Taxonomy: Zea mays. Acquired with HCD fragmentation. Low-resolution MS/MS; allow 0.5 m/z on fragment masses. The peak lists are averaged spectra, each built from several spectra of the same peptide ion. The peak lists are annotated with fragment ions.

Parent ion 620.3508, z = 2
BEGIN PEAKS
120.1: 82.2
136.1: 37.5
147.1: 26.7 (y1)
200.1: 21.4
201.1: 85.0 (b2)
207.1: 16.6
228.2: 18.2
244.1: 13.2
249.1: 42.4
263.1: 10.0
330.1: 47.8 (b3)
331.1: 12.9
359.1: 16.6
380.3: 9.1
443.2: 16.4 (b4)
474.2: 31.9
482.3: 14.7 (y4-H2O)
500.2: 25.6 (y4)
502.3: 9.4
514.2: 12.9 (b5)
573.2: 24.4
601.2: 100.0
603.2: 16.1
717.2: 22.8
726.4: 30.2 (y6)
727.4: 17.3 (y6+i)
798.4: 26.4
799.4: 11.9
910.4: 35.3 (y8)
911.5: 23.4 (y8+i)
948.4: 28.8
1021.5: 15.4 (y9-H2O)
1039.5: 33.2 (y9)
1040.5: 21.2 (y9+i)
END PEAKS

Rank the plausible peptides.
* SIELALIEHSK | 0.99

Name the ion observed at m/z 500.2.
The peak at m/z 500.2 is assigned to y4, which represents the last 4 residues (EHSK), charge 1+.

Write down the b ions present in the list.
b2, b3, b4 and b5.

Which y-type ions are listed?
y1, y4, y6, y8 and y9.